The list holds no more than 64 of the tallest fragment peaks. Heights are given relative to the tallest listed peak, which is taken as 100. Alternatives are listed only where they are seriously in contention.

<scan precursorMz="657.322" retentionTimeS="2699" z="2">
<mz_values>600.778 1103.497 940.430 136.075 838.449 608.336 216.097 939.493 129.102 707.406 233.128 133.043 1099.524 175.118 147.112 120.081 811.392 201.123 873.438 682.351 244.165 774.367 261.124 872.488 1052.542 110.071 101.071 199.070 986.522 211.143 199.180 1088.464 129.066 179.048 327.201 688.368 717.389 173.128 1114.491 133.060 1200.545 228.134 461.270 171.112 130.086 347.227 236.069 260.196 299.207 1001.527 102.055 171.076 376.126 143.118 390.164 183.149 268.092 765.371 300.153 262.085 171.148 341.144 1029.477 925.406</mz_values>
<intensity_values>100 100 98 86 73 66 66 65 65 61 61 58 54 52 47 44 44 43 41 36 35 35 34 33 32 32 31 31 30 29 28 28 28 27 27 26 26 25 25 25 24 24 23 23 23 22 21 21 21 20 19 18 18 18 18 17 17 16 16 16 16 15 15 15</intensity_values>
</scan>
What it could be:
#1 IPYEESSVFSR | 0.99
Modifications: none
Formula: C59H88N14O20
Bonds covered: 6 of 10
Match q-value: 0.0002
Protein: HSPB1-associated protein 1-like (LOC116298321, A0A6P8IB51)
Residues the ladder does not order: S6-S10
Fragment annotation: 102.055: immonium E, 120.081: immonium F, 136.075: immonium Y, 175.118: y1, 183.149: a2, 211.143: b2, 390.164: int PYE, 600.778: y10++, 682.351: y6, 811.392: y7, 940.430: y8, 1103.497: y9, 1200.545: y10

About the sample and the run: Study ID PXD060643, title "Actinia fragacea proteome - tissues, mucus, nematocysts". The material is from Actinia fragacea. Experimental condition: material: nematocysts; extract: SDT buffer protein extract, trypsin digest. Proteins were cut into peptides with trypsin. The experiment used Q Exactive HF as its mass spectrometer.